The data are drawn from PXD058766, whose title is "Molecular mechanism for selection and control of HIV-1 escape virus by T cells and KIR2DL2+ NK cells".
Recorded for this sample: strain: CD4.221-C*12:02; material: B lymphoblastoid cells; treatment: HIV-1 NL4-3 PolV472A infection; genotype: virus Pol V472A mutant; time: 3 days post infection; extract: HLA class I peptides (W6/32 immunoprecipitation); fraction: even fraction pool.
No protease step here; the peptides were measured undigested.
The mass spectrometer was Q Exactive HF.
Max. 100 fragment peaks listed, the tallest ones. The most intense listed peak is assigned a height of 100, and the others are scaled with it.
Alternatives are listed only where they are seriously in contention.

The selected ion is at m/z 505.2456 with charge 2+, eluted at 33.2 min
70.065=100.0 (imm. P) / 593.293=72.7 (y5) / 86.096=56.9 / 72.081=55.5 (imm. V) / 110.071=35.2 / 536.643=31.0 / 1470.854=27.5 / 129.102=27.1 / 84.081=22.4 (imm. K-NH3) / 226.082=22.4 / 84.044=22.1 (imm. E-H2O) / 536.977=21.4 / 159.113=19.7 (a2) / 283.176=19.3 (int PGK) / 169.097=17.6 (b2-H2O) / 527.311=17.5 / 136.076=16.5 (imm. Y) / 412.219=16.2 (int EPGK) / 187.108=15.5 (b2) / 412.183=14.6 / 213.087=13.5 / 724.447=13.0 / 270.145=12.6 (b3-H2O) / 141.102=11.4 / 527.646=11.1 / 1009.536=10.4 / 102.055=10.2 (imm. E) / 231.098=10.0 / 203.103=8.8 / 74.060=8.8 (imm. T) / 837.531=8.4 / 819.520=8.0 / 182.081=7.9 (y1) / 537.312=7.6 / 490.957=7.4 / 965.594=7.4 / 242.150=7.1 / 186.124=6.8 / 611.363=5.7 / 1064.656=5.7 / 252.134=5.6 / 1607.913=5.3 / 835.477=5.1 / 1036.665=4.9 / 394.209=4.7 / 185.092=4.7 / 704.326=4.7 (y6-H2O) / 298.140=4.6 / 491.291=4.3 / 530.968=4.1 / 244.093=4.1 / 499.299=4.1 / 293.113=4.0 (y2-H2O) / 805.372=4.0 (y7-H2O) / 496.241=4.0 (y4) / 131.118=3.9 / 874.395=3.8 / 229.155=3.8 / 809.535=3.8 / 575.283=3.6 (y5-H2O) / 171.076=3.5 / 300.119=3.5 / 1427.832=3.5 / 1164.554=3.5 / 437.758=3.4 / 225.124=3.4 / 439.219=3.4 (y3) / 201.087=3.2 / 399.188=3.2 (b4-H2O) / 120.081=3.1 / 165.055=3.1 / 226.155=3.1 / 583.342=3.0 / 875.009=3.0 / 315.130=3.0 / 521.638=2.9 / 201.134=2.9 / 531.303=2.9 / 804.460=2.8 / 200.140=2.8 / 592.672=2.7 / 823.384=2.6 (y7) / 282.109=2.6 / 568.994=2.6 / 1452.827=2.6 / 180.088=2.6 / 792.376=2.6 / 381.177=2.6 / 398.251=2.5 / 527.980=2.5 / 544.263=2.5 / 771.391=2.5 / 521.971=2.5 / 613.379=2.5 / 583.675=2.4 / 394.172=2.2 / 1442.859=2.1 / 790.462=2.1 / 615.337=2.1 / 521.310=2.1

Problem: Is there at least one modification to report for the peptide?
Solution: Negative.

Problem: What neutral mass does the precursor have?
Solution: Multiplying (m/z − 1.00728) by 2 gives a neutral mass of 1008.477 Da.

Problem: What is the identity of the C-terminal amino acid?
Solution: Y, that is, tyrosine.

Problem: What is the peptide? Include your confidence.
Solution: VSTEPGKEY
Probability: 99%